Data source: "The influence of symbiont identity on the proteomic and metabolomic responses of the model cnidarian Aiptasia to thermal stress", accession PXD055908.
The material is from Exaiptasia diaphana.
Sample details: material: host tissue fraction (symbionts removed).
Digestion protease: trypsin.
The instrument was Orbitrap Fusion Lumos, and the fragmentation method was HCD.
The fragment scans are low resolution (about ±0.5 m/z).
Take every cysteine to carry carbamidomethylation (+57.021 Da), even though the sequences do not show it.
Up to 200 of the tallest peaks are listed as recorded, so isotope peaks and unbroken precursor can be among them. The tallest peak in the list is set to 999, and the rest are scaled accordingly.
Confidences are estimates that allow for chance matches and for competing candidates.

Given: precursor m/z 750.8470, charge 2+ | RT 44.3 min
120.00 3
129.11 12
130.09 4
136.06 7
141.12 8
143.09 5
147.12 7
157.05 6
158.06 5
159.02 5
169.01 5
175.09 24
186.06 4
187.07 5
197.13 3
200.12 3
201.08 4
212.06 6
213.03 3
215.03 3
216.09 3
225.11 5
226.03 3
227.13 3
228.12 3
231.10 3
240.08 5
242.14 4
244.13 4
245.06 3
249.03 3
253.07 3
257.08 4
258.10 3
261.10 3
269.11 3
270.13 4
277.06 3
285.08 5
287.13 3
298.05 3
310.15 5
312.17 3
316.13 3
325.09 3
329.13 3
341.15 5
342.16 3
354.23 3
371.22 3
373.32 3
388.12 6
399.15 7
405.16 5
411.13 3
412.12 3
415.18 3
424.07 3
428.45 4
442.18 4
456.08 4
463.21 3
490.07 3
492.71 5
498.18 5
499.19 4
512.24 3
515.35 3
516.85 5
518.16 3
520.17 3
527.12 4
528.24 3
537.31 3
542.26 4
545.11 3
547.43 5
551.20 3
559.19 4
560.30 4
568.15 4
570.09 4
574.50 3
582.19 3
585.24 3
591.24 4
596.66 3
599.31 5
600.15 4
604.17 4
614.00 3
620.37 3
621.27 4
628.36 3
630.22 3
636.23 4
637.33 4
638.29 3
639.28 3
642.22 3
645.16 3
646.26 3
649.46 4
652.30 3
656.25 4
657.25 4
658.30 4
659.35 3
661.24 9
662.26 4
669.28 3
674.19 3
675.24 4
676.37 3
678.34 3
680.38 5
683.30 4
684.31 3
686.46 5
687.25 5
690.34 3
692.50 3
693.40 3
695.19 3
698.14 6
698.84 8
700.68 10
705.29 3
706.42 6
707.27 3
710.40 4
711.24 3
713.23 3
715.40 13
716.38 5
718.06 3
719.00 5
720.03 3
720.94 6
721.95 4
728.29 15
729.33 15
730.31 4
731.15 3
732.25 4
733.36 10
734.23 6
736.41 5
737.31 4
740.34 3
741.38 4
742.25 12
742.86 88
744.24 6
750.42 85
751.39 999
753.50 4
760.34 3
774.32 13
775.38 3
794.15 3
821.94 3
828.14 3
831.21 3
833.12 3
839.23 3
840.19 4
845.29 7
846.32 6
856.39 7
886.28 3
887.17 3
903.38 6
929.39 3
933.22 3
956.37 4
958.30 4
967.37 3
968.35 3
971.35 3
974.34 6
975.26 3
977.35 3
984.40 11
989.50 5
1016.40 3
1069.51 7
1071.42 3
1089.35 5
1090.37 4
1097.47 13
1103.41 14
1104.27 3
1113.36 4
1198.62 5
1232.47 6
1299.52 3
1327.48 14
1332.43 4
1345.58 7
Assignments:
  147.12 y1 +K
  310.15 y2 +Y
  411.13 y3 +T
  498.18 y4 +S
  661.24 y5 +Y
  774.32 y6 +I
  845.29 y7 +A
  715.40 y12^2+
  169.01 b2 +AP
  412.12 b4 +NE
  527.12 b5 +D
  656.25 b6 +E
  129.11 y1-18
  141.12 a2
  136.06 immonium Y
  662.26 y5 isotope
  775.38 y6 isotope
Peptide call: APNEDEAIYSTYK
Reliability: confident, 98%
Molecular formula: C66H97N15O25 | Calculated monoisotopic mass: 1499.6780 Da | Error: +1.0 ppm | Bonds covered: 11 of 12 | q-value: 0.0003 | From protein: Amine oxidase (A0A913YE09) | Protein positions: 302-314 | Precursor neutral mass: 1499.679 Da | Order not shown by the fragments: N3-E4